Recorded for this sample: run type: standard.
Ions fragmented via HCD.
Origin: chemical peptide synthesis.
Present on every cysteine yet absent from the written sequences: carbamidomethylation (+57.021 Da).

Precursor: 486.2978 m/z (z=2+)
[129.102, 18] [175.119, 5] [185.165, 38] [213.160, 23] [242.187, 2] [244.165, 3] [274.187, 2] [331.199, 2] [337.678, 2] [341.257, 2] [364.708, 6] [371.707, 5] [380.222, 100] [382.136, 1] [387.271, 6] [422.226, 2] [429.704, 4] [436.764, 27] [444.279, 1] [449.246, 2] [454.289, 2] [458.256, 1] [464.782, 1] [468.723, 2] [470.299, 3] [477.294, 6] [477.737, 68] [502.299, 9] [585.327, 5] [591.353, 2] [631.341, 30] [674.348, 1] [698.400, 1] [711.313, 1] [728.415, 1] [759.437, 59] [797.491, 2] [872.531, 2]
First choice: VIKEDIVR (confident, 99%)
Calculated monoisotopic mass: 970.5811 Da | Precursor mass error: -0.1 ppm | Cleavages seen: 7 of 7 | Precursor neutral mass: 970.581 Da | Residues whose order the peaks leave open: none
Peak labels: {"y1": 175.12, "y2": 274.19, "y3": 387.27, "y4": 502.30, "y5": 631.34, "y6": 759.44, "y6++": 380.22, "y7++": 436.76, "b2": 213.16, "b3": 341.26, "b4": 470.30, "b5": 585.33, "y6-NH3++": 371.71, "a2": 185.17, "p-H2O++": 477.29, "internal IK": 242.19}